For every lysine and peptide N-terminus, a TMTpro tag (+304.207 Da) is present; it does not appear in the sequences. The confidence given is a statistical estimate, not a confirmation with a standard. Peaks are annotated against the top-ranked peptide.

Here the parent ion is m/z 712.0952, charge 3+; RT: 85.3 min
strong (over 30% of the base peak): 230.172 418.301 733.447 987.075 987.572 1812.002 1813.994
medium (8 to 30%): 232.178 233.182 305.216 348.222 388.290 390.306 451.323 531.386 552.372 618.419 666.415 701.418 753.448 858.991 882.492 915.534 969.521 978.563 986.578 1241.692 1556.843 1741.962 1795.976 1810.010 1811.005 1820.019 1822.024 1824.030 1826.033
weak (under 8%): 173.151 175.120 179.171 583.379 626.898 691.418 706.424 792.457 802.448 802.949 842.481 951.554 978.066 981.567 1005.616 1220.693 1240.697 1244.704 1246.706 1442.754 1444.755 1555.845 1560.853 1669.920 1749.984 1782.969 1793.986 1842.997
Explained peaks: y(1) at 451.323, y(2) at 552.372, y(3) at 666.415, y(4) at 753.448, y(5) at 882.492, y(6) at 969.521, y(7)^2 at 701.418, y(9)^2 at 802.448, y(10)^2 at 858.991, b(1) at 418.301, b(2) at 531.386, b(3) at 618.419, b(4) at 733.447, b(5)^2 at 583.379, b(6)^2 at 626.898, b(7)^2 at 691.418, b(10)^2 at 842.481, a(1) at 390.306, precursor-NH3^3 at 706.424, tag ion at 305.216, y(9)^2+i at 802.949
Top candidate: ILSDKSESNTK
How sure: 99%
PTMs: only the fixed ones
Chemical formula: C74[13C]21H163N17[15N]6O30
Calculated monoisotopic mass: 2133.2463 Da
Explained intensity: 34%
Bond coverage: 10 of 10
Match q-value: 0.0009
Source protein: Autophagy-related protein 2 homolog B (Atg2b, Q80XK6)
Residues: 1176-1186
Species: Mus musculus
Precursor neutral mass: 2133.264 Da

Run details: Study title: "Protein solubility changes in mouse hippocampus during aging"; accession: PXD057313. The sample was prepared from Mus musculus. The sample: run type: fraction series; material: hippocampus; fraction: 12. The peptides result from digestion with trypsin. Instrument: Orbitrap Exploris 480; fragmentation: HCD.